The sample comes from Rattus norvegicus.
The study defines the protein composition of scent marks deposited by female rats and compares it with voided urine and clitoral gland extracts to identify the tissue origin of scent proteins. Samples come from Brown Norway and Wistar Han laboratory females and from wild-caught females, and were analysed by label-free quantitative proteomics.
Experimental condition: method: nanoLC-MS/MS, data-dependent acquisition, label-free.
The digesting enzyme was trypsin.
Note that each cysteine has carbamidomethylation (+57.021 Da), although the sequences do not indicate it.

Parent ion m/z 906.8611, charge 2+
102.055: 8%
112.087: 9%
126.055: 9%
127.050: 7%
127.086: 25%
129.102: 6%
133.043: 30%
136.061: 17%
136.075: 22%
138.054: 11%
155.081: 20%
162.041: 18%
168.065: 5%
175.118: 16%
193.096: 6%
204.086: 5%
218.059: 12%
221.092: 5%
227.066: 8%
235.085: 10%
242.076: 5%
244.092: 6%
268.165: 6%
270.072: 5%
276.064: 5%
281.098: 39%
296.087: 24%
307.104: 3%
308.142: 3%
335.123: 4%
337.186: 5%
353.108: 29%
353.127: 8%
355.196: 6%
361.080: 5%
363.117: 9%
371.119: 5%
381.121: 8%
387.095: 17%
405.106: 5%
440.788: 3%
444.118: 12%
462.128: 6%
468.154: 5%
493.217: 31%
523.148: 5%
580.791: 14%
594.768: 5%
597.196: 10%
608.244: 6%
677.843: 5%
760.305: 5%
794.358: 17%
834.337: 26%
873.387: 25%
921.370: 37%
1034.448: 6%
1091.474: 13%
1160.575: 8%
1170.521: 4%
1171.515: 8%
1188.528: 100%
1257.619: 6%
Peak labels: 175.118 (y1) | 493.217 (y4) | 608.244 (y5) | 834.337 (y7) | 921.370 (y8) | 1034.448 (y9) | 1091.474 (y10) | 1188.528 (y11) | 594.768 (y11^2) | 405.106 (b3) | 462.128 (b4) | 1170.521 (y11-18) | 227.066 (b2-18) | 387.095 (b3-18) | 444.118 (b4-18) | 102.055 (a1) | 127.086 (int. PG-28) | 155.081 (int. PG) | 193.096 (int. GY-28) | 218.059 (int. CG) | 221.092 (int. GY) | 268.165 (int. PGI) | 276.064 (int. DC) | 355.196 (int. PGIS) | 381.121 (int. CGY) | 112.087 (imm. R-17) | 133.043 (imm. C(cam)) | 136.075 (imm. Y)
Proposed peptide: EDCGYPGISPEDCASR (confidence 0.99)
Mods: only the fixed ones | Share of listed intensity explained: 57% | Bonds covered: 10 of 15 | Protein match: Trefoil factor 2 (Tff2, G3V643) | Organism: Rattus norvegicus | Measured neutral mass: 1811.708 Da